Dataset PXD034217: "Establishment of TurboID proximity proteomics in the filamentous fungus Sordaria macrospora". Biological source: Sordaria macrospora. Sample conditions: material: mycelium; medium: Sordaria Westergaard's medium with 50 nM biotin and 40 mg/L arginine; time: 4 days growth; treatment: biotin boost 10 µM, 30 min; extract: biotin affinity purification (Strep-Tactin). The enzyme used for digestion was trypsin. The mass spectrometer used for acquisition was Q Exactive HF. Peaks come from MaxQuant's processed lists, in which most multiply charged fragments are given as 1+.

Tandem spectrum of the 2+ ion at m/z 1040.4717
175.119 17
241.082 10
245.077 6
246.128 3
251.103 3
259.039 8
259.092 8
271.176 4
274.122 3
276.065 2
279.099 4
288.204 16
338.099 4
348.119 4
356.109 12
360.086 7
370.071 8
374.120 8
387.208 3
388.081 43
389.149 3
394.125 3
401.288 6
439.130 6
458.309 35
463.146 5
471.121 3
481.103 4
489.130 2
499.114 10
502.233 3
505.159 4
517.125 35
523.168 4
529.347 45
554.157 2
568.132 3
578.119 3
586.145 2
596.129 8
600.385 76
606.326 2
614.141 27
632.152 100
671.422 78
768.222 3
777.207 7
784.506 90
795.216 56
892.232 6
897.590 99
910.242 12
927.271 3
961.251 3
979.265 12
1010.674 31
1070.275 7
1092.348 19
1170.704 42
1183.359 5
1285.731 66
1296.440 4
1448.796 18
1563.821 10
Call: C(pyrocam)DEEDYDC(cam)IILAAAGLLR [moderate]
Precursor neutral mass: 2078.929 Da
What each peak is:
mz,ion
175.119,y1
241.082,internal EE-H2O
245.077,internal DE
246.128,internal C(cam)I-CO
251.103,internal DY-CO
259.039,b2
259.092,internal EE
271.176,y2-NH3
274.122,internal C(cam)I
276.065,internal DC(cam)
279.099,internal DY
288.204,y2
356.109,internal DEE-H2O
360.086,a3
370.071,b3-H2O
374.120,internal DEE
387.208,internal C(cam)II
388.081,b3
389.149,internal DC(cam)I
394.125,internal DYD
401.288,y3
439.130,internal YDC(cam)
458.309,y4
489.130,a4
499.114,b4-H2O
502.233,internal DC(cam)II
517.125,b4
523.168,internal EDYD
529.347,y5
554.157,internal DYDC(cam)
600.385,y6
614.141,b5-H2O
632.152,b5
671.422,y7
777.207,b6-H2O
784.506,y8
795.216,b6
892.232,b7-H2O
897.590,y9
910.242,b7
1010.674,y10
1070.275,b8
1170.704,y11
1183.359,b9
1285.731,y12
1296.440,b10
1448.796,y13
1563.821,y14